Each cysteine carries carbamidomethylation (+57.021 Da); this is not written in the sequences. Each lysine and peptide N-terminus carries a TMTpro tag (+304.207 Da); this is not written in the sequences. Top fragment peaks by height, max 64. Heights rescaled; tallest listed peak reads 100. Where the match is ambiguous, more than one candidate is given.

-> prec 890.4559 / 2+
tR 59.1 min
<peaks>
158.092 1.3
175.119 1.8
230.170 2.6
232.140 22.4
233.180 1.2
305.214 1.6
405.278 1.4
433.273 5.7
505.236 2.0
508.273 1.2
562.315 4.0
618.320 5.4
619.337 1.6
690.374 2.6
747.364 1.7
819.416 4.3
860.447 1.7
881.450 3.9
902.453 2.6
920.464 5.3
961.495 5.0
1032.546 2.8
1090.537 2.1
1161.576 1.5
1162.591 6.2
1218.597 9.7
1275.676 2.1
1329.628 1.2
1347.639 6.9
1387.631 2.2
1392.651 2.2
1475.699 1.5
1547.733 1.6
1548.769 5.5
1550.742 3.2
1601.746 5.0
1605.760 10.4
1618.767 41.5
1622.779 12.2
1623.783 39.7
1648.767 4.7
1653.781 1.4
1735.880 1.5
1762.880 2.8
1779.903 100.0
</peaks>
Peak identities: y1 at 175.119, y2 at 232.140, y5 at 505.236, y6 at 618.320, y7 at 747.364, y8 at 860.447, y9 at 961.495, y10 at 1090.537, y11 at 1161.576, y12 at 1218.597, y13 at 1347.639, b1 at 433.273, b2 at 562.315, b3 at 619.337, b4 at 690.374, b5 at 819.416, b6 at 920.464, b8 at 1162.591, b9 at 1275.676, b12 at 1548.769, y1-NH3 at 158.092, y13-H2O at 1329.628, b6-H2O at 902.453, a1 at 405.278, prec-H2O++ at 881.450, prec at 1779.903, cleaved tag at 305.214
Top hit: QEGAETLELSADGR - firm, 99%
Elemental formula: C67[13C]7H123N19[15N]2O29
Precursor mass error: +0.1 ppm
Matched intensity: 60%
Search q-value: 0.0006
From protein: Vesicular glutamate transporter 1 (Slc17a7, Q62634)
Location: 27-40
Residues the ladder does not order: S10-D12

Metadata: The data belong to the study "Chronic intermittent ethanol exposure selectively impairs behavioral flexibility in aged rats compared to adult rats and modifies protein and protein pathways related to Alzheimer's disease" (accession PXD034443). organism=Rattus norvegicus. Experimental condition: material: hippocampus; time: young adult (8 weeks old at start); tmt mix: ethanol gavage and water gavage rats; fraction: 4. For digestion, trypsin was used. Acquisition was done on Q Exactive HF.